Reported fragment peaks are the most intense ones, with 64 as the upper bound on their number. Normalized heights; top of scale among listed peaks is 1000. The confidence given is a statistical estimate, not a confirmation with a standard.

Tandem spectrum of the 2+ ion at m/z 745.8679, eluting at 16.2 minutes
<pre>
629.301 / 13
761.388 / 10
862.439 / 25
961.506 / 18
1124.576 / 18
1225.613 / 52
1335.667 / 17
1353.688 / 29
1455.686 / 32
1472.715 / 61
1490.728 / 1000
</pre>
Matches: {"HQTYVTNLNAAMK": 0.90}
PTMs: none
Theoretical neutral mass: 1489.7347 Da
Bond coverage: 6 of 12
Organism: Periconia digitata
Residues the ladder does not order: N7-K13
Peak labels: precursor at 1490.728, y11 at 1225.613, y12 at 1353.688, y8 at 862.439, y9 at 961.506, y10 at 1124.576, y12-H2O at 1335.667, b5 at 629.301, y7 at 761.388

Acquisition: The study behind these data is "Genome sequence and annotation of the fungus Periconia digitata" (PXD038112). The origin of the sample is Periconia digitata. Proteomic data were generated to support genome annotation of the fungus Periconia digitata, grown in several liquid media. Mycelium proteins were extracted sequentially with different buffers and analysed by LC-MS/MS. Sample details: strain: Y3 (CNCM I-4278); material: mycelium. Peptides were generated by digestion with trypsin. Spectra were acquired on timsTOF Pro.